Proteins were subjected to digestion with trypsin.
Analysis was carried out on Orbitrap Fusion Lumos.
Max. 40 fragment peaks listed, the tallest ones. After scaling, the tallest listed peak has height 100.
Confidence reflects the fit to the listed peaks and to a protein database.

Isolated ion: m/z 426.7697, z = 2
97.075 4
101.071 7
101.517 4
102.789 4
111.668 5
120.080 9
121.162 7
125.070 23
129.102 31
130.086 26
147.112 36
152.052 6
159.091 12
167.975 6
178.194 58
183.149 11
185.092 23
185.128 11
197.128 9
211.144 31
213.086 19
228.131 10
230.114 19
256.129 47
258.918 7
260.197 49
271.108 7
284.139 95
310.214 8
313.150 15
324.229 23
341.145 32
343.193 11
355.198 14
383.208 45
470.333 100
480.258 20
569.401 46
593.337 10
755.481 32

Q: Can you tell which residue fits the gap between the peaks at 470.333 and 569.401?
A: Gap 99.068: valine (V), residue mass 99.068.

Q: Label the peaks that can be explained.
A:
  147.112 y1
  260.197 y2
  470.333 y4
  569.401 y5
  755.481 y6
  284.139 b2
  383.208 b3
  480.258 b4
  129.102 y1-H2O
  130.086 y1-NH3
  183.149 internal PI-CO
  197.128 internal VP
  211.144 internal PI
  310.214 internal VPI
  324.229 internal PIL
  159.091 imm. W

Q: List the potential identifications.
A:
#1 PWVPILK | 99%

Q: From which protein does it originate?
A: Sialin (SLC17A5, Q9NRA2), residues 281 to 287.